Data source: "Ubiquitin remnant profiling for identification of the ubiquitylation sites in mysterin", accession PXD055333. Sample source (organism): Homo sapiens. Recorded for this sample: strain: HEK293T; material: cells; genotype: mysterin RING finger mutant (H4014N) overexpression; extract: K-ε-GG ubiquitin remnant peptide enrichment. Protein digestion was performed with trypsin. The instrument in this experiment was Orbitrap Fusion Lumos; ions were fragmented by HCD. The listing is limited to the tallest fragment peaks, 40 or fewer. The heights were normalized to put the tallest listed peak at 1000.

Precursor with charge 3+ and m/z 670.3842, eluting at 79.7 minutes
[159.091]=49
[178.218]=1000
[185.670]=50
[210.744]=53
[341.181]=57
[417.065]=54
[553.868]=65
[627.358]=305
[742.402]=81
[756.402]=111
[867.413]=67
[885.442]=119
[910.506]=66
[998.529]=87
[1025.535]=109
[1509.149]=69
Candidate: K[+114.0429]AILTTIGVLEEPLGNAR
Reliability: uncertain, 60%
Observed mass: 2008.131 Da
Peaks accounted for: 627.358 y6, 756.402 y7, 885.442 y8, 998.529 y9